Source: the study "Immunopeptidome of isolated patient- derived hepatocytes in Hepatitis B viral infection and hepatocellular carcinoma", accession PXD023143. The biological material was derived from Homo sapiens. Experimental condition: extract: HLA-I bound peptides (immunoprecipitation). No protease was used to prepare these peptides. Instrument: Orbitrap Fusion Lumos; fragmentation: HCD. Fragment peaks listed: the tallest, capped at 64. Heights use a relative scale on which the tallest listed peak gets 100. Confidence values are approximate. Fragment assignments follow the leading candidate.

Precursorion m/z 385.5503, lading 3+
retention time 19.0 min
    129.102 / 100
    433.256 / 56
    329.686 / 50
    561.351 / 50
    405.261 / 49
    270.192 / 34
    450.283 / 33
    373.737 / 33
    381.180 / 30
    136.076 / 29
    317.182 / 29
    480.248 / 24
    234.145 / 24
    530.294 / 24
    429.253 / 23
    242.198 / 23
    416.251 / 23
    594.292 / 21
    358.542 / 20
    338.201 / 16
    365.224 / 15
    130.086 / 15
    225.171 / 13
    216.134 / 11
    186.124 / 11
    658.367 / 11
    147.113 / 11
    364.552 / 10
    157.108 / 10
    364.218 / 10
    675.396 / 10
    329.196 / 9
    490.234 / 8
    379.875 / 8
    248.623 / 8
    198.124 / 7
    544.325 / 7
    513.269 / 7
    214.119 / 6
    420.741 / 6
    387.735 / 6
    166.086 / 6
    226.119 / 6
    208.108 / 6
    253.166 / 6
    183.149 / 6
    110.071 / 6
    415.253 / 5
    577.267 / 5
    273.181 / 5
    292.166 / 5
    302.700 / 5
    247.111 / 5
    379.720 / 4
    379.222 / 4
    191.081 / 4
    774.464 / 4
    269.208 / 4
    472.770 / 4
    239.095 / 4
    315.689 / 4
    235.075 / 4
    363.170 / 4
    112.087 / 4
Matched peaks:
R-NH3 immonium	112.087
y1-H2O	129.102
y1-NH3	130.086
Y immonium	136.076
y1	147.113
internal-NV-CO	186.124
internal-NV	214.119
y2-H2O	216.134
y2	234.145
internal-M(+15.99)S	235.075
a2	242.198
internal-VM(+15.99)	247.111
b2-NH3	253.166
b2	270.192
internal-YK	292.166
y3-CH4SO	317.182
b5-H2O^2+	329.196
b5-NH3^2+	329.686
b5^2+	338.201
y3-H2O	363.170
precursor-CH4SO^3+	364.218
precursor-CH4SO^3+ iso1	364.552
b6-NH3^2+	379.222
precursor-NH3^3+	379.875
y3	381.180
b6^2+	387.735
a3	405.261
y4-CH4SO	416.251
b3	433.256
y4	480.248
y5-CH4SO	530.294
b4-NH3	544.325
b4	561.351
y5-NH3	577.267
y5	594.292
b5-NH3	658.367
b5	675.396
b6	774.464
Peptide candidates:
  RIYKNVM(+15.99)SK: 0.99
PTMs: oxidation on M7
Formula: C50H87N15O14S
Error: +1.1 ppm
Neutral mass: 1153.629 Da
Order taken from the database: R1-I2